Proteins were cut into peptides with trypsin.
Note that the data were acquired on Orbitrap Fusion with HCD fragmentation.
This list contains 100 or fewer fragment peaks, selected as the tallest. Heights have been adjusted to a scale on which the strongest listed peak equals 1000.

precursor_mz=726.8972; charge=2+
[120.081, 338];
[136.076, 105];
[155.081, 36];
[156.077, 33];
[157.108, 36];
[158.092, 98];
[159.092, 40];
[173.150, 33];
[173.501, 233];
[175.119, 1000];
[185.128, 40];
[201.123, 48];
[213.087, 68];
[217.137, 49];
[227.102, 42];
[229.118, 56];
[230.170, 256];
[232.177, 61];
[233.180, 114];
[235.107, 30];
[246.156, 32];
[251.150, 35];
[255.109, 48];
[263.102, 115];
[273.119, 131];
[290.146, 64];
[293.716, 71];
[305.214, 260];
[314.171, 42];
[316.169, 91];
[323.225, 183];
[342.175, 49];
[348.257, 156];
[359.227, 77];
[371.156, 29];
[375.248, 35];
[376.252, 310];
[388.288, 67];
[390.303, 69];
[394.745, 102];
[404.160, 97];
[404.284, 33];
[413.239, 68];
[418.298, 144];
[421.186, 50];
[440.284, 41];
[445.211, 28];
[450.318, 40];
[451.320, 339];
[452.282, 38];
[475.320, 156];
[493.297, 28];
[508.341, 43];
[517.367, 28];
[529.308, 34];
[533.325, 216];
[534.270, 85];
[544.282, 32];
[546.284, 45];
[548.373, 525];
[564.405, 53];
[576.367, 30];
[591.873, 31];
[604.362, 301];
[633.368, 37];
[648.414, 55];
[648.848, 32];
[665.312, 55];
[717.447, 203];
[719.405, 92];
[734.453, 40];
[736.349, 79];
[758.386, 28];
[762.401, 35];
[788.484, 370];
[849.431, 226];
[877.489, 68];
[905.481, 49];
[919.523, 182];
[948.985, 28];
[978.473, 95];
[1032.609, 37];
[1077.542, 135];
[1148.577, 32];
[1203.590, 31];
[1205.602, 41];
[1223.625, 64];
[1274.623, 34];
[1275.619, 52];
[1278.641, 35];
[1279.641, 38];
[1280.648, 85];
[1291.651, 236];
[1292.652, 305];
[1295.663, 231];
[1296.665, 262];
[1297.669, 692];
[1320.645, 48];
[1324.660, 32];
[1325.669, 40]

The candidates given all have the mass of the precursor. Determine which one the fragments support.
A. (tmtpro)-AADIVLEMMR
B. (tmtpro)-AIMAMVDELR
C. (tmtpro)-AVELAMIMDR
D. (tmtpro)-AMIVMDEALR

C, namely (tmtpro)-AVELAMIMDR.

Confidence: 99%
Annotated peaks: 175.119 [y1] | 290.146 [y2] | 421.186 [y3] | 534.270 [y4] | 665.312 [y5] | 736.349 [y6] | 849.431 [y7] | 978.473 [y8] | 1077.542 [y9] | 376.252 [b1] | 475.320 [b2] | 604.362 [b3] | 717.447 [b4] | 788.484 [b5] | 919.523 [b6] | 1032.609 [b7] | 157.108 [y1-18] | 158.092 [y1-17] | 273.119 [y2-17] | 404.160 [y3-17] | 348.257 [a1] | 576.367 [a3] | 314.171 [int(ELA)] | 316.169 [int(LAM)] | 413.239 [int(VELA)] | 445.211 [int(ELAM)] | 305.214 [intact tag]